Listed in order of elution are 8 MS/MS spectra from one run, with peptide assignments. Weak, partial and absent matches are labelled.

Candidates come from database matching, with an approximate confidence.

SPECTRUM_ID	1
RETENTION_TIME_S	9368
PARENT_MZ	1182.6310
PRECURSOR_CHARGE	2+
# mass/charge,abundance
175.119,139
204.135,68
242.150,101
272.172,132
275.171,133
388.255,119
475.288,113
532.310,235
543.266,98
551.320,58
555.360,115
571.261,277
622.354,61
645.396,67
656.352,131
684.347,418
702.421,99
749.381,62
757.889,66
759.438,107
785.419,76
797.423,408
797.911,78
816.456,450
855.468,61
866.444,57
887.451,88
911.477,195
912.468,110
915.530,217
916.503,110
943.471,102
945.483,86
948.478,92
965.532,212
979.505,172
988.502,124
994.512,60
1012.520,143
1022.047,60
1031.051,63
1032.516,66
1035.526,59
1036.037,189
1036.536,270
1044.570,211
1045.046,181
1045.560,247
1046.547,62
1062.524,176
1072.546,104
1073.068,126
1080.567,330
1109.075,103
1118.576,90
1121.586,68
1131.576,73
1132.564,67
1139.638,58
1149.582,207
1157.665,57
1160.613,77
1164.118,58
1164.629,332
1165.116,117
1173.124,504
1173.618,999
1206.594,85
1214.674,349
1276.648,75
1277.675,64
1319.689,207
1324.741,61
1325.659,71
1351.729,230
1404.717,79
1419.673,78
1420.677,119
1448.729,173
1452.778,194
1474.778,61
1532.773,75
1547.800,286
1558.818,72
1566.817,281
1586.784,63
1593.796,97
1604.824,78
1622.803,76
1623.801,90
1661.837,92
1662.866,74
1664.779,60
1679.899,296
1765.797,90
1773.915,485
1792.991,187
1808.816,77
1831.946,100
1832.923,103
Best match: AFSQHLLNTHGIEVGGGLGSLAGK at M+1 [99%]
Modified residues: none | Precursor neutral mass: 2363.247 Da (M+1 peak) | Order not fixed by the main ion series: A1-F2, S3-Q4
Peaks accounted for: 204.135 y(2), 242.150 int(LAG), 275.171 y(3), 388.255 y(4), 475.288 y(5), 532.310 y(6), 543.266 a(5), 571.261 b(5), 645.396 y(7), 656.352 a(6), 684.347 b(6), 702.421 y(8), 759.438 y(9), 797.423 b(7), 816.456 y(10), 911.477 b(8), 915.530 y(11), 965.532 y(20)^2, 979.505 b(20)-H2O^2, 988.502 b(20)^2, 994.512 b(9)-H2O, 1012.520 b(9), 1036.037 b(21)-H2O^2, 1036.536 b(21)-NH3^2, 1044.570 y(12), 1045.046 b(21)^2, 1073.068 y(22)^2, 1080.567 b(22)^2, 1109.075 b(23)^2, 1121.586 a(10), 1131.576 b(10)-H2O, 1132.564 b(10)-NH3, 1139.638 y(13)-H2O, 1149.582 b(10), 1157.665 y(13), 1173.124 precursor-H2O^2, 1173.618 precursor-NH3^2, 1206.594 b(11), 1214.674 y(14), 1319.689 b(12), 1351.729 y(15), 1448.729 b(13), 1452.778 y(16), 1547.800 b(14), 1566.817 y(17), 1604.824 b(15), 1661.837 b(16), 1662.866 y(18)-NH3, 1679.899 y(18), 1792.991 y(19), 1831.946 b(18)

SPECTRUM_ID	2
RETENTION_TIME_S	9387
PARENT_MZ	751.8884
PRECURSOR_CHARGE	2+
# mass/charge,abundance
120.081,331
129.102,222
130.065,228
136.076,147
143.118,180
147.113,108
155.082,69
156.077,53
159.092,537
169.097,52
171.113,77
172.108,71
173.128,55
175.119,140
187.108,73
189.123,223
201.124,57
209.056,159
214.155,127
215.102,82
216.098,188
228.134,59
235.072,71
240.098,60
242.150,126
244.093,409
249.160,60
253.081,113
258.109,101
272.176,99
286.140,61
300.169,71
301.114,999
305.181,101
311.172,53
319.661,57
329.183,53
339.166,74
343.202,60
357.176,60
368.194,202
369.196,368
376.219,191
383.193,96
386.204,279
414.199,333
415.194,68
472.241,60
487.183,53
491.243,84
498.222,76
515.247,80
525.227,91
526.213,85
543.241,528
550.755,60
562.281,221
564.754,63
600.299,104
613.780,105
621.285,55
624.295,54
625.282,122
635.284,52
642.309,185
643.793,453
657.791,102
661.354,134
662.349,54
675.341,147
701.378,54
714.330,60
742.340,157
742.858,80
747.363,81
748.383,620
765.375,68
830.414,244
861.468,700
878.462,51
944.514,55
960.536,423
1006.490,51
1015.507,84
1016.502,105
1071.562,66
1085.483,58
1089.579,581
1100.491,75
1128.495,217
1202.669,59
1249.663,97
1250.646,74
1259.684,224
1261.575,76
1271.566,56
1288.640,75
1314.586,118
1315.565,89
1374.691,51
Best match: (+57.02)-ADGLEVLSVADASAK [40%]; alternatively AD(+57.02)GLEVLSVADASAK [25%]
The peaks do not settle the modification site.
Precursor neutral mass: 1501.762 Da
Peaks accounted for, assuming the first: 129.102 y(1)-H2O, 143.118 int(GL-CO), 147.113 y(1), 169.097 int(SV-H2O), 171.113 int(GL), 187.108 int(SV), 201.124 y(2)-NH3, 216.098 a(2), 244.093 b(2), 258.109 int(ADA), 286.140 int(DGL), 301.114 b(3), 305.181 y(3), 357.176 int(VADA), 376.219 y(4), 386.204 a(4), 414.199 b(4), 491.243 y(5), 515.247 a(5), 525.227 b(5)-H2O, 543.241 b(5), 562.281 y(6), 624.295 b(6)-H2O, 642.309 b(6), 661.354 y(7), 748.383 y(8), 861.468 y(9), 960.536 y(10), 1071.562 y(11)-H2O, 1089.579 y(11), 1202.669 y(12), 1259.684 y(13)

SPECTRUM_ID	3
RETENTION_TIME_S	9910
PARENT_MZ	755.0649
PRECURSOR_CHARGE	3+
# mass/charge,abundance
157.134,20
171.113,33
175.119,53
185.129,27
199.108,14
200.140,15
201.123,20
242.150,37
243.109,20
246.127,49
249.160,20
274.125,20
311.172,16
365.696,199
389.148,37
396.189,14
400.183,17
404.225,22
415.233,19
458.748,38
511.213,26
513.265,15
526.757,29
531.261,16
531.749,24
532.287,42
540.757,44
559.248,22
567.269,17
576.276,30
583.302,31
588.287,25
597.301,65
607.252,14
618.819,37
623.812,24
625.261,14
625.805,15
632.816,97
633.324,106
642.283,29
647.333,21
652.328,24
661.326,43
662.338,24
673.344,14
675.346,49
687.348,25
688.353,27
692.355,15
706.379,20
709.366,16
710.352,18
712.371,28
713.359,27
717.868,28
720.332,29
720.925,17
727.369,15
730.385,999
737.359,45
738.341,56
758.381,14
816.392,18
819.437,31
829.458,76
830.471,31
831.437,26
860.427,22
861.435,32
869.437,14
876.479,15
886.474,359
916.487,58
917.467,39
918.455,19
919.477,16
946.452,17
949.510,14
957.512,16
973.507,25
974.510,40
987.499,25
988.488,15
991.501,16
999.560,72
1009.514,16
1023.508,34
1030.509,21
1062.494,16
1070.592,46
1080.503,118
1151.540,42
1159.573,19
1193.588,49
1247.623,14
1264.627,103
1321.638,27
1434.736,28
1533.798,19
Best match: C(+57.02)LN(+0.98)GLKETYIALGVPTQSAAR [98%]
Modified residues: carbamidomethylation on C1 and deamidation on N3 | Precursor neutral mass: 2262.173 Da | Order not fixed by the main ion series: C1-L2, G4-L5, T8-Y9, S18-A19
Peaks accounted for: 157.134 int(IA-CO), 171.113 int(GL), 175.119 y(1), 185.129 int(IA), 199.108 int(PT), 242.150 int(ALG), 246.127 a(2), 274.125 b(2), 365.696 y(7)^2, 389.148 b(3), 400.183 b(7)-NH3^2, 404.225 y(4), 415.233 y(8)^2, 531.261 a(5), 531.749 b(9)-H2O^2, 532.287 y(5), 540.757 b(9)^2, 559.248 b(5), 588.287 b(10)-H2O^2, 597.301 b(10)^2, 623.812 b(11)-H2O^2, 632.816 b(11)^2, 633.324 y(6), 687.348 b(6), 712.371 y(7)-H2O, 713.359 y(7)-NH3, 717.868 b(13)^2, 730.385 y(7), 816.392 b(7), 829.458 y(8), 886.474 y(9), 999.560 y(10), 1009.514 b(19)^2, 1062.494 b(9)-H2O, 1070.592 y(11), 1080.503 b(9), 1193.588 b(10), 1264.627 b(11), 1434.736 b(13), 1533.798 b(14)

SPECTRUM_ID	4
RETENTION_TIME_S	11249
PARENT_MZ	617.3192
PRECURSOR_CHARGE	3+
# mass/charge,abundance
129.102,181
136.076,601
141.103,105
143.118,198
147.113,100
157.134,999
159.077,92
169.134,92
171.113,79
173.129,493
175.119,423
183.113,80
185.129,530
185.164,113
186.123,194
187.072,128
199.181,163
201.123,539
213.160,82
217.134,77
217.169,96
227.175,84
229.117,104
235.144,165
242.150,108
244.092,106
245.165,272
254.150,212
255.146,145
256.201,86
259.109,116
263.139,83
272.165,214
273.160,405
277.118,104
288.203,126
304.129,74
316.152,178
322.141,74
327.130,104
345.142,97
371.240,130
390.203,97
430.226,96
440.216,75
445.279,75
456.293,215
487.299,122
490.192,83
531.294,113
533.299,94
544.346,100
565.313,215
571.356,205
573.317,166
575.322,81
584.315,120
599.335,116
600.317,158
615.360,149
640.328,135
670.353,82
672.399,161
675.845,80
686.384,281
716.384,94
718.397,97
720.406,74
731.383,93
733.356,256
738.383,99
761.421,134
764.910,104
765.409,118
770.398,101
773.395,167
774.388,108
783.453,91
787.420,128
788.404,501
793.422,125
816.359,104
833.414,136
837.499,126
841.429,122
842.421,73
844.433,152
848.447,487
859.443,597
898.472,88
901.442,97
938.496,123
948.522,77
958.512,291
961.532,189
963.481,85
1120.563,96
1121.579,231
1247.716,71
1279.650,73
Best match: LLSQC(+57.02)DALVYDSLVPR at M+1 [40%]; alternatively LLSQ(+0.98)C(+57.02)DALVYDSLVPR [15%]
The 1 Da shift has two readings: isotope or deamidation.
Precursor neutral mass: 1848.936 Da (M+1 peak)
Peaks accounted for, assuming the first: 136.076 imm Y, 175.119 y(1), 186.123 y(3)^2, 199.181 a(2), 227.175 b(2), 255.146 y(2)-NH3, 371.240 y(3), 531.294 y(9)^2, 571.356 y(5), 686.384 y(6), 859.443 y(15)-H2O^2, 901.442 b(8), 948.522 y(8)

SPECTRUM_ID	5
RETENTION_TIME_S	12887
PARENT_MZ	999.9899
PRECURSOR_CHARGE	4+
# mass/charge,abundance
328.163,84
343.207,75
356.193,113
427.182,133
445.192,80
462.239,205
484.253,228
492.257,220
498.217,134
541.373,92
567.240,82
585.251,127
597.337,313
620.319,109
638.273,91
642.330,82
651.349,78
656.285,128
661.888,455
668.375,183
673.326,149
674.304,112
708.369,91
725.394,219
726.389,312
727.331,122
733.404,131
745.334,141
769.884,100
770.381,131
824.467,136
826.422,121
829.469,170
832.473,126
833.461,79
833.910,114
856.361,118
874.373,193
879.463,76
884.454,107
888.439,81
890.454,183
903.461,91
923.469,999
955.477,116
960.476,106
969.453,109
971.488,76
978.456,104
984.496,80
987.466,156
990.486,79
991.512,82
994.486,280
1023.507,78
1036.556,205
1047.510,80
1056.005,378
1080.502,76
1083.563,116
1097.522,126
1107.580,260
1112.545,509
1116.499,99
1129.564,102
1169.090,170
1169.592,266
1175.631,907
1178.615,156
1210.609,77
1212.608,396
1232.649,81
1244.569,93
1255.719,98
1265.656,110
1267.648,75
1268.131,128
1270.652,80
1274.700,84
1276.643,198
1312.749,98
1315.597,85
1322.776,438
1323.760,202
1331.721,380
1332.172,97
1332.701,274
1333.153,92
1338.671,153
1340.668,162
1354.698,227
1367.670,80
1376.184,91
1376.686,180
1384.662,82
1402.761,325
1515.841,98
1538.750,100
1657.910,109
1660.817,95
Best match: ESLDASAAELEQAQQSLLDSELQSGESAALPTGQDHLR at M+2 [99%]
Modified residues: none | Precursor neutral mass: 3995.930 Da (M+2 peak) | Order not fixed by the main ion series: E1-D4, A5-A7, D19-E21, S24-E26, T32-R38
Peaks accounted for: 328.163 int(QAQ), 427.182 b(4)-H2O, 445.192 b(4), 462.239 y(8)^2, 498.217 b(5)-H2O, 585.251 b(6)-H2O, 656.285 b(7)-H2O, 674.304 b(7), 727.331 b(8)-H2O, 745.334 b(8), 769.884 y(15)^2, 770.381 y(15)^2 isotope, 826.422 y(7), 833.910 y(16)^2, 856.361 b(9)-H2O, 874.373 b(9), 890.454 y(17)^2, 923.469 y(8), 960.476 y(27)^3, 969.453 b(10)-H2O, 987.466 b(10), 1036.556 y(9), 1056.005 y(20)^2, 1107.580 y(10), 1112.545 y(21)^2, 1116.499 b(11), 1169.090 y(22)^2, 1169.592 y(22)^2 isotope, 1178.615 y(11), 1212.608 y(23)^2, 1244.569 b(12), 1265.656 y(12), 1267.648 y(24)-H2O^2, 1268.131 y(24)-NH3^2, 1276.643 y(24)^2, 1315.597 b(13), 1332.172 y(25)-NH3^2, 1340.668 y(25)^2, 1367.670 y(26)-NH3^2, 1376.184 y(26)^2, 1376.686 y(13)-H2O, 1538.750 y(15)

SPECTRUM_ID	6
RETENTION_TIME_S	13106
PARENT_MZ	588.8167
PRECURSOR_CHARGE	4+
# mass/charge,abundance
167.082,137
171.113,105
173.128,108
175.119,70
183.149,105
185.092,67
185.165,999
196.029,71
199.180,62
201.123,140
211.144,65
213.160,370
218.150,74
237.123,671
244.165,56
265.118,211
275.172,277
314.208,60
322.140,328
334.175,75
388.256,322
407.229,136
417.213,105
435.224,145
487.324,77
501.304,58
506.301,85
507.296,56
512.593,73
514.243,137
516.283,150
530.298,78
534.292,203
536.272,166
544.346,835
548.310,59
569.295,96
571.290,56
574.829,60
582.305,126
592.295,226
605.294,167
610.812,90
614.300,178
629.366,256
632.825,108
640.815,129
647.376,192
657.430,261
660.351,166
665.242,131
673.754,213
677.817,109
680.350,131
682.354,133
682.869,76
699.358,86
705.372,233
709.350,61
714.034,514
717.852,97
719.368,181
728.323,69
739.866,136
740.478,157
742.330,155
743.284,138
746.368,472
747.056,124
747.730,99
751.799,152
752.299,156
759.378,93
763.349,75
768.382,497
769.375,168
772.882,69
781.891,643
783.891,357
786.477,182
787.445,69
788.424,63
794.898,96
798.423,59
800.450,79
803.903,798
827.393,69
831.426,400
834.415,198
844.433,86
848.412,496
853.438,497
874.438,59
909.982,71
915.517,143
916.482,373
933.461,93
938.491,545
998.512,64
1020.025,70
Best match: LVTYGIVAGDVTPIEEIGVIGAK + a calcium ion in place of two protons (+37.947 Da) (site open) [90%]
Precursor neutral mass: 2351.238 Da
Peaks accounted for: 171.113 int(GI), 183.149 int(PI-CO), 185.165 a(2), 201.123 y(2)-NH3, 211.144 int(PI), 213.160 b(2), 218.150 y(2), 237.123 int(TY-CO), 244.165 y(5)^2, 265.118 int(TY), 275.172 y(3), 314.208 b(3), 322.140 int(TYG), 334.175 int(YGI), 388.256 y(4), 435.224 int(TYGI), 487.324 y(5), 506.301 a(5), 516.283 b(5)-H2O, 534.292 b(5), 544.346 y(6), 582.305 y(11)^2, 629.366 b(6)-H2O, 632.825 y(12)^2, 647.376 b(6), 657.430 y(7), 682.354 y(13)^2, 759.378 y(15)-H2O^2, 768.382 y(15)^2, 786.477 y(8), 794.898 y(16)-H2O^2, 803.903 y(16)^2, 844.433 y(17)-H2O^2, 853.438 y(17)^2, 909.982 y(18)^2, 938.491 y(19)^2, 1020.025 y(20)^2

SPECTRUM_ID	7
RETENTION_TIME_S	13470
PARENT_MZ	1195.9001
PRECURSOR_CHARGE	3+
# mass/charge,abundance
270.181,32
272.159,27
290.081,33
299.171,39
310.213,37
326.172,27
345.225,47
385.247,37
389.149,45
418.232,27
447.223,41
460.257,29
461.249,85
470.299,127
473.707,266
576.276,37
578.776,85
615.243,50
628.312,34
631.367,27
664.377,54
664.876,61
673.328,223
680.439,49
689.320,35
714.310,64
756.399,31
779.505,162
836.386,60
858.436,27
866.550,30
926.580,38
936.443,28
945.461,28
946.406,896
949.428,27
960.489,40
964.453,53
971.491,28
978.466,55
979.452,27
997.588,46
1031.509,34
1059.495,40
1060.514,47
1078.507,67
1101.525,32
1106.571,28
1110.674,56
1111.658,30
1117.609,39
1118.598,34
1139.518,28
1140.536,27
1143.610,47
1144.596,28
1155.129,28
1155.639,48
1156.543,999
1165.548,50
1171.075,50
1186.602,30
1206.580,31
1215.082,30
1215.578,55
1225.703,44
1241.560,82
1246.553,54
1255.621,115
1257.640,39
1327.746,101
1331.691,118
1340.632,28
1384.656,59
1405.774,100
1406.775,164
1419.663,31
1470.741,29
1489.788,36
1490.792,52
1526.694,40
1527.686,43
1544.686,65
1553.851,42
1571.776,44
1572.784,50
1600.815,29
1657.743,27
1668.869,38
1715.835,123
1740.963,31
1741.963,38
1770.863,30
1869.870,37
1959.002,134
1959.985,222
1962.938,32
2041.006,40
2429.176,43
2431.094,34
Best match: KLDIPLVSMLDTNC(+57.02)DPDLC(+57.02)EVPIPC(+57.02)NDDAVR at M+1 [99%]
Modified residues: carbamidomethylation on C14, carbamidomethylation on C19 and carbamidomethylation on C25 | Precursor neutral mass: 3584.678 Da (M+1 peak) | Order not fixed by the main ion series: K1-I4, P5-L6, T12-C14, P16-D17, P24-C25, N26-D27, A29-R31
Peaks accounted for: 290.081 int(C(+57.02)E), 310.213 int(PLV), 326.172 int(DIP), 345.225 y(3), 389.149 int(DLC(+57.02)), 460.257 y(4), 470.299 b(4), 473.707 y(8)^2, 578.776 y(10)^2, 615.243 int(PDLC(+57.02)E), 628.312 y(11)^2, 680.439 b(6), 689.320 y(6), 779.505 b(7), 858.436 b(15)^2, 866.550 b(8), 946.406 y(8), 964.453 b(17)^2, 997.588 b(9), 1059.495 y(9), 1110.674 b(10), 1139.518 y(10)-NH3, 1156.543 y(10), 1165.548 b(20)^2, 1206.580 b(21)-NH3^2, 1215.082 b(21)^2, 1215.578 b(21)^2 isotope, 1225.703 b(11), 1255.621 y(11), 1384.656 y(12), 1526.694 y(13)-H2O, 1527.686 y(13)-NH3, 1544.686 y(13), 1600.815 b(14), 1657.743 y(14), 1715.835 b(15), 1869.870 y(16), 2041.006 b(18), 2429.176 b(21)

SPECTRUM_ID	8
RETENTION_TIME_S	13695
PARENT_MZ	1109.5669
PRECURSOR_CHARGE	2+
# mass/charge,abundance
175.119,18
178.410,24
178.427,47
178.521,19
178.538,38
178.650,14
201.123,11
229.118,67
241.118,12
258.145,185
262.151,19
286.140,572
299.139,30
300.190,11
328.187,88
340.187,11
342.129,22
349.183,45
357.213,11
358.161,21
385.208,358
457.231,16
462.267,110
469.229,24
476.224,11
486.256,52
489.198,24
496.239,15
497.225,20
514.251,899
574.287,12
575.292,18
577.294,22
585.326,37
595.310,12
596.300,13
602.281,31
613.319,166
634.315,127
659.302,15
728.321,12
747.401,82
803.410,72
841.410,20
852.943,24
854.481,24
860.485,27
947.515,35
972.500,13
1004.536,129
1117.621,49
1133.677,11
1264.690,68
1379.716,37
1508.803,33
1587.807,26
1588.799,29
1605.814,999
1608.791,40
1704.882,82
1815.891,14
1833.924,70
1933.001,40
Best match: (+57.02)-VEVEVPEDFLGSIIGDLSSR [60%]; alternatively VE(+57.02)VEVPEDFLGSIIGDLSSR [10%]
The peaks do not settle the modification site.
Precursor neutral mass: 2217.119 Da
Peaks accounted for, assuming the first: 175.119 y(1), 201.123 int(SI), 229.118 int(EV), 258.145 a(2), 262.151 y(2), 286.140 b(2), 328.187 int(VEV), 342.129 int(PED), 349.183 y(3), 357.213 a(3), 358.161 int(EVE), 385.208 b(3), 457.231 int(EVEV), 462.267 y(4), 486.256 a(4), 489.198 int(PEDF), 496.239 b(4)-H2O, 514.251 b(4), 577.294 y(5), 585.326 a(5), 595.310 b(5)-H2O, 602.281 int(PEDFL), 613.319 b(5), 634.315 y(6), 659.302 int(PEDFLG), 747.401 y(7), 803.410 y(15)^2, 852.943 y(16)^2, 860.485 y(8), 947.515 y(9), 1004.536 y(10), 1117.621 y(11), 1264.690 y(12), 1379.716 y(13), 1587.807 y(15)-H2O, 1588.799 y(15)-NH3, 1605.814 y(15), 1704.882 y(16), 1833.924 y(17), 1933.001 y(18)

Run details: Conditions of this sample: organism: Synechococcus; treatment: cyanophage infection. The enzyme used for digestion was trypsin. Acquisition details: instrument Q Exactive, fragmentation HCD.